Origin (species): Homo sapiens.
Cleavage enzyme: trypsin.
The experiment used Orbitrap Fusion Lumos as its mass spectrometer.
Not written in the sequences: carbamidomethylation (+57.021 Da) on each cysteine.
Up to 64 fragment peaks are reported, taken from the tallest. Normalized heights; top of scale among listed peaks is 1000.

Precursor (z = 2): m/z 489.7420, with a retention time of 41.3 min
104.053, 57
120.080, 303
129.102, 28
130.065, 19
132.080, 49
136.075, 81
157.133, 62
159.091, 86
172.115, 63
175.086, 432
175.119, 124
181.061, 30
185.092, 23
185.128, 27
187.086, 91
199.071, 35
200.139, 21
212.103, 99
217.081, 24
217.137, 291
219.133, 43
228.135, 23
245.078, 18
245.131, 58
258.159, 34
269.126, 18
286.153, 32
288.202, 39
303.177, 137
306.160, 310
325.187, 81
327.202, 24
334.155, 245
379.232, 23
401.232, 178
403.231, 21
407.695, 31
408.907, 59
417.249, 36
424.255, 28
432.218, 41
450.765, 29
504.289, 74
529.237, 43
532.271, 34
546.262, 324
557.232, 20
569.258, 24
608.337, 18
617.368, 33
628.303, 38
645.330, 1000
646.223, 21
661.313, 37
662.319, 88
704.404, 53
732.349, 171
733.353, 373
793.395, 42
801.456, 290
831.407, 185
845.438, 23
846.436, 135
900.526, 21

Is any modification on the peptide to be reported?
No, nothing to report.

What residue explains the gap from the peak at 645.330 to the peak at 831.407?
The observed gap, 186.077, agrees with the residue mass of tryptophan (W), 186.079.

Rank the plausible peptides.
FWVNEQR
Confidence: 99%
Alternative assignments: none

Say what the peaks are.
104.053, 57 unknown
120.080, 303 imm F
129.102, 28 unknown
130.065, 19 unknown
132.080, 49 unknown
136.075, 81 unknown
157.133, 62 unknown
159.091, 86 imm W
172.115, 63 unknown
175.086, 432 unknown
175.119, 124 y_1
181.061, 30 unknown
185.092, 23 unknown
185.128, 27 unknown
187.086, 91 unknown
199.071, 35 unknown
200.139, 21 unknown
212.103, 99 unknown
217.081, 24 unknown
217.137, 291 unknown
219.133, 43 unknown
228.135, 23 unknown
245.078, 18 unknown
245.131, 58 unknown
258.159, 34 unknown
269.126, 18 unknown
286.153, 32 y_2-NH3
288.202, 39 unknown
303.177, 137 y_2
306.160, 310 a_2
325.187, 81 unknown
327.202, 24 unknown
334.155, 245 b_2
379.232, 23 unknown
401.232, 178 unknown
403.231, 21 unknown
407.695, 31 y_6-NH3++
408.907, 59 unknown
417.249, 36 unknown
424.255, 28 unknown
432.218, 41 y_3
450.765, 29 unknown
504.289, 74 unknown
529.237, 43 y_4-NH3
532.271, 34 unknown
546.262, 324 y_4
557.232, 20 unknown
569.258, 24 unknown
608.337, 18 unknown
617.368, 33 unknown
628.303, 38 y_5-NH3
645.330, 1000 y_5
646.223, 21 unknown
661.313, 37 unknown
662.319, 88 unknown
704.404, 53 unknown
732.349, 171 unknown
733.353, 373 unknown
793.395, 42 unknown
801.456, 290 unknown
831.407, 185 y_6
845.438, 23 unknown
846.436, 135 unknown
900.526, 21 unknown
Looks chimeric with: EDPNLVPSISNKR, 3+, precursor 490.26. Ions: b_2 245.08, y_4 504.29, b_5 569.26, y_5 617.37, y_6 704.40, y_7 801.46, y_8 900.53